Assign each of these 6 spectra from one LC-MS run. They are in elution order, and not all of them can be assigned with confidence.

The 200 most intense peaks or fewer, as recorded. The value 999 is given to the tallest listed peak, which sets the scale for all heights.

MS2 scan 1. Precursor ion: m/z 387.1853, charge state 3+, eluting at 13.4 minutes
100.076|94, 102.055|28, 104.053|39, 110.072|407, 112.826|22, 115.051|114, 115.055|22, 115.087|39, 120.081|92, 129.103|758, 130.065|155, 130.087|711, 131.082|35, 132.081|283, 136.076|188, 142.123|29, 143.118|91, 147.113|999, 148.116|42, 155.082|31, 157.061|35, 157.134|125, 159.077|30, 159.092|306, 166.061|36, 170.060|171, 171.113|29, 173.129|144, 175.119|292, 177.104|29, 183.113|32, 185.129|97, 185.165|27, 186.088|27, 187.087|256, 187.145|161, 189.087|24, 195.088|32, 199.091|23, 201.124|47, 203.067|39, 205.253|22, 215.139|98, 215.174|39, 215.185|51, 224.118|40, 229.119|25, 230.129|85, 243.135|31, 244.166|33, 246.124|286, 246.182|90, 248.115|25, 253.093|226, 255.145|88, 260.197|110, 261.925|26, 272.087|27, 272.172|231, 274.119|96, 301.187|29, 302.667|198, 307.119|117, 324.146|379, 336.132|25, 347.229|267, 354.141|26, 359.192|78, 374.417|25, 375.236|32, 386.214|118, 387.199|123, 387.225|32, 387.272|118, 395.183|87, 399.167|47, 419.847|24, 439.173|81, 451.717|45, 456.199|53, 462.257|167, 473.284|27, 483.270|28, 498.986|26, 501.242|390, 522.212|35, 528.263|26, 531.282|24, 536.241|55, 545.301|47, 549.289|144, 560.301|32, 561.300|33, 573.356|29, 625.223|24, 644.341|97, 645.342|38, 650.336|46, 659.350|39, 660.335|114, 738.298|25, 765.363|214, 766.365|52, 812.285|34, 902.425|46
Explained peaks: 147.113 -> y1; 260.197 -> y2; 347.229 -> y3; 462.257 -> y4; 549.289 -> y5; 650.336 -> y6; 765.363 -> y7; 902.425 -> y8; 451.717 -> y8++; 395.183 -> b3; 129.103 -> y1-H2O; 130.087 -> y1-NH3; 531.282 -> y5-H2O; 536.241 -> y9-NH3++; 189.087 -> b3-H2O++; 230.129 -> a2; 336.132 -> int. HDT-H2O; 354.141 -> int. HDT; 439.173 -> int. WHD; 110.072 -> imm(H); 159.092 -> imm(W); 148.116 -> y1 13C; 766.365 -> y7 13C
Match: AWHDTSDSIK 0.75

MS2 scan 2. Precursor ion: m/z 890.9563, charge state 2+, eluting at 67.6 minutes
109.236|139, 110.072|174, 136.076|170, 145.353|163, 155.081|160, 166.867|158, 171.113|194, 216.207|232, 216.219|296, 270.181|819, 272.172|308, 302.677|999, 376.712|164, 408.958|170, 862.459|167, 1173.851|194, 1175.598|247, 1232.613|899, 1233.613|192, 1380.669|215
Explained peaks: 862.459 -> y9; 1175.598 -> y12; 1232.613 -> y13; 171.113 -> b2; 270.181 -> b3; 1233.613 -> y13 13C
Match: IGVMFGPSETTTGGNALK with an M+1 precursor 0.90

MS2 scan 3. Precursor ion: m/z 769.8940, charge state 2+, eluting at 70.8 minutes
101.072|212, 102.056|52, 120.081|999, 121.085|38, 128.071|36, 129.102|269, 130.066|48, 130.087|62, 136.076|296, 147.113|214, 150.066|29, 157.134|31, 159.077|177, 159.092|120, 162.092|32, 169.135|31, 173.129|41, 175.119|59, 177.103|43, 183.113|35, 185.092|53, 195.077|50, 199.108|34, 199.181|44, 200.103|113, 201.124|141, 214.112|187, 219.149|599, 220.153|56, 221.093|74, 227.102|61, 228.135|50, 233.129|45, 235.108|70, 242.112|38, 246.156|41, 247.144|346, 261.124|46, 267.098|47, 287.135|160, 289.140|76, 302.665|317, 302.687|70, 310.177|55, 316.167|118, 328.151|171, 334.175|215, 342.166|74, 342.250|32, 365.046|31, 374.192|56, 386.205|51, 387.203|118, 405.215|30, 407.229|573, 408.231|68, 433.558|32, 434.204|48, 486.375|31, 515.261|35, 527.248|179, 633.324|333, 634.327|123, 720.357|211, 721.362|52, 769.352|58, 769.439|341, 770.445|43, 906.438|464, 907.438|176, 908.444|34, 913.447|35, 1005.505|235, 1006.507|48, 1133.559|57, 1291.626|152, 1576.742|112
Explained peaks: 147.113 -> y1; 310.177 -> y2; 407.229 -> y3; 633.324 -> y5; 720.357 -> y6; 906.438 -> y7; 1005.505 -> y8; 1133.559 -> y9; 1291.626 -> y11; 247.144 -> b2; 334.175 -> b3; 405.215 -> b4; 129.102 -> y1-H2O; 130.087 -> y1-NH3; 316.167 -> b3-H2O; 387.203 -> b4-H2O; 515.261 -> b5-H2O; 219.149 -> a2; 159.077 -> int. SA; 185.092 -> int. SP; 199.108 -> int. PE-CO; 200.103 -> int. AQ; 227.102 -> int. PE; 228.135 -> int. QV; 233.129 -> int. PY-CO; 235.108 -> int. FS; 261.124 -> int. PY; 287.135 -> int. SAQ; 386.205 -> int. SAQV; 434.204 -> int. FSAQ; 101.072 -> imm(Q); 102.056 -> imm(E); 120.081 -> imm(F); 136.076 -> imm(Y); 159.092 -> imm(W); 121.085 -> imm(F) 13C; 220.153 -> a2 13C; 408.231 -> y3 13C; 634.327 -> y5 13C; 721.362 -> y6 13C; 907.438 -> y7 13C; 908.444 -> y7 13C2; 1006.507 -> y8 13C
Match: VFSAQVWSPEPYK with an M+1 precursor 0.99

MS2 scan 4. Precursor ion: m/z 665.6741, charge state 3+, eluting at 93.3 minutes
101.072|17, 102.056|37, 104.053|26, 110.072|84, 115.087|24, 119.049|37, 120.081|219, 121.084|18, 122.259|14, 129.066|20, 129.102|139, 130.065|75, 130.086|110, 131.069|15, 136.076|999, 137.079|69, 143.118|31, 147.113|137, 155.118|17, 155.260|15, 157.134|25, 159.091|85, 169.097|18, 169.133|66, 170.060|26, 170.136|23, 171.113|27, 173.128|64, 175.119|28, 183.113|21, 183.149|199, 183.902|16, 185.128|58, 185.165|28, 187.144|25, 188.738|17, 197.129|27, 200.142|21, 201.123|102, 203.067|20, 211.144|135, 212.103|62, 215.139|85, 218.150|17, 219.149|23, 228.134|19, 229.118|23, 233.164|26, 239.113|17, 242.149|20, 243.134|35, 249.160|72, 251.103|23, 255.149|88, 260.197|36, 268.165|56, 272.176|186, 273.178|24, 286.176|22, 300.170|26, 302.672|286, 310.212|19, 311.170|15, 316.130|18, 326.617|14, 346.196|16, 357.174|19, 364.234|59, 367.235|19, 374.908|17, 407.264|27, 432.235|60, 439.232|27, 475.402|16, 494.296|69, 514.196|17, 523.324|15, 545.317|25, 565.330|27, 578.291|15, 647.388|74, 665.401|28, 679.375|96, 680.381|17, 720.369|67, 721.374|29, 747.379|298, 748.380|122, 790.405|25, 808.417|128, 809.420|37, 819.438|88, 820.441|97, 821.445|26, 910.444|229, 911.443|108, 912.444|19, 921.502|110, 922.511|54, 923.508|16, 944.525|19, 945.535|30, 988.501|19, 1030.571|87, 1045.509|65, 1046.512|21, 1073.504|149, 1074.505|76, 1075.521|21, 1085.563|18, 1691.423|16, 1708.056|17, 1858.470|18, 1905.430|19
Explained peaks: 147.113 -> y1; 260.197 -> y2; 407.264 -> y3; 494.296 -> y4; 565.330 -> y5; 679.375 -> y6; 808.417 -> y7; 921.502 -> y8; 432.235 -> b3; 545.317 -> b4; 747.379 -> b6; 910.444 -> b7; 1073.504 -> b8; 129.102 -> y1-H2O; 130.086 -> y1-NH3; 790.405 -> y7-H2O; 1045.509 -> a8; 173.128 -> int. LS-CO; 183.113 -> int. LS-H2O; 201.123 -> int. LS; 203.067 -> int. SD; 215.139 -> int. LE-CO; 243.134 -> int. LE; 357.174 -> int. LEN; 101.072 -> imm(Q); 102.056 -> imm(E); 120.081 -> imm(F); 136.076 -> imm(Y); 121.084 -> imm(F) 13C; 137.079 -> imm(Y) 13C; 680.381 -> y6 13C; 748.380 -> b6 13C; 809.420 -> y7 13C; 911.443 -> b7 13C; 912.444 -> b7 13C2; 922.511 -> y8 13C; 923.508 -> y8 13C2; 1046.512 -> a8 13C; 1074.505 -> b8 13C
Match: RQFLSDYYLENASFLK with an M+1 precursor 0.99

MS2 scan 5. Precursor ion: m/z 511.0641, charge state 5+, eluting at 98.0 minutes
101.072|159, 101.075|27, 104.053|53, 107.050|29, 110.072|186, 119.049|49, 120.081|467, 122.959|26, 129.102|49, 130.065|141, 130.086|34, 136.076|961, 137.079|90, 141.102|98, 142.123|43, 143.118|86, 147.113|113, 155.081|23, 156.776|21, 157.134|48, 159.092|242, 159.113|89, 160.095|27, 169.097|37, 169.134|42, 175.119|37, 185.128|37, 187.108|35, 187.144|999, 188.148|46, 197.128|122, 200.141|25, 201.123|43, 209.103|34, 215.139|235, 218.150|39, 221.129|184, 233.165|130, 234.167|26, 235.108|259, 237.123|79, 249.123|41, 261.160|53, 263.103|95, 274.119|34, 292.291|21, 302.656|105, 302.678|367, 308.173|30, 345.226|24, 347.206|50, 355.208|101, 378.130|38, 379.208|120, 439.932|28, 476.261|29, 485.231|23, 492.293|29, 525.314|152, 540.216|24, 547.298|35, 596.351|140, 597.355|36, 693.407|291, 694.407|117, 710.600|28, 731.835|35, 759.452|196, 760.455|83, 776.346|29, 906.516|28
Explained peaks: 147.113 -> y1; 218.150 -> y2; 355.208 -> y3; 525.314 -> y5; 596.351 -> y6; 693.407 -> y7; 347.206 -> y7++; 215.139 -> b2; 129.102 -> y1-H2O; 130.086 -> y1-NH3; 200.141 -> y2-H2O; 201.123 -> y2-NH3; 197.128 -> b2-H2O; 731.835 -> b12-H2O++; 187.144 -> a2; 141.102 -> int. PA-CO; 169.097 -> int. PA; 209.103 -> int. HA; 235.108 -> int. DF-CO; 263.103 -> int. DF; 308.173 -> int. GIH; 378.130 -> int. DFD; 379.208 -> int. AGIH; 476.261 -> int. PAGIH; 547.298 -> int. PAGIHA; 110.072 -> imm(H); 120.081 -> imm(F); 136.076 -> imm(Y); 159.092 -> imm(W); 137.079 -> imm(Y) 13C; 160.095 -> imm(W) 13C; 188.148 -> a2 13C; 597.355 -> y6 13C; 694.407 -> y7 13C
Match: TIDFDIIHSHDWLTYPAGIHAK with an M+1 precursor 0.90

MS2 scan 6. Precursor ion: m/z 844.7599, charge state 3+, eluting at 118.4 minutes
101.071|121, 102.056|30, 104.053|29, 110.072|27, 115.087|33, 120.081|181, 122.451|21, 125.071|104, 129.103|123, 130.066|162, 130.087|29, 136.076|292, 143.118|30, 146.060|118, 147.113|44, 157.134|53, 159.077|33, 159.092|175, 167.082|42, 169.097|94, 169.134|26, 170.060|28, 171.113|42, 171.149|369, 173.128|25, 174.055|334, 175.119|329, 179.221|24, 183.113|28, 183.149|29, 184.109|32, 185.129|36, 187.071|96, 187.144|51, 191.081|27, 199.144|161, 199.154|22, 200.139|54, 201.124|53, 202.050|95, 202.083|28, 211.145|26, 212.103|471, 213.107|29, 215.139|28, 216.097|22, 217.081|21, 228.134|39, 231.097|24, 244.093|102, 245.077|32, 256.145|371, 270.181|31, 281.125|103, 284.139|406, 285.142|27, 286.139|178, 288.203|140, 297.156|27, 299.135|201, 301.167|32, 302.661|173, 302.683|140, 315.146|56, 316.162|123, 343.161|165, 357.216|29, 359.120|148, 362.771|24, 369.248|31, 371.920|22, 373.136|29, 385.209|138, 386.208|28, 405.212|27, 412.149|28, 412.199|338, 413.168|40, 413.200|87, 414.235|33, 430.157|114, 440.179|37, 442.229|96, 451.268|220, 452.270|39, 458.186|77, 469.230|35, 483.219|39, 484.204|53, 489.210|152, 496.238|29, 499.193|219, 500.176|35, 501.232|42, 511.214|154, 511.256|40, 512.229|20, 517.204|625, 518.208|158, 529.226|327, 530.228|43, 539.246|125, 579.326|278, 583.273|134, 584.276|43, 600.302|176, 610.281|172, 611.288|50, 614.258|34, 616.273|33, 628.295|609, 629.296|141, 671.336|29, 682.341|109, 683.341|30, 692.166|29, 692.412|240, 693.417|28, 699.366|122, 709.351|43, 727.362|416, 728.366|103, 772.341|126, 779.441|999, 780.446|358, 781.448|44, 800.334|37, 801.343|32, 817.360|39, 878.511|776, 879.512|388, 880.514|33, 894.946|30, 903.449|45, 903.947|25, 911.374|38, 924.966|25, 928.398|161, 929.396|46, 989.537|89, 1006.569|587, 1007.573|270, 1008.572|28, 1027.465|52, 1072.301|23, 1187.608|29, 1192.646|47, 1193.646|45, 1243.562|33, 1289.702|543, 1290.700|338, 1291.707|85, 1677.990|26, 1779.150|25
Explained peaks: no assignments
Match: unknown

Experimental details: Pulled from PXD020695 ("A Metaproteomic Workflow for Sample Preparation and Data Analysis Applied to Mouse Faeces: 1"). Sample conditions: organism: mouse gut metagenome; material: faeces. Digest: trypsin. For these measurements the instrument was Q Exactive HF and fragmentation was done by HCD.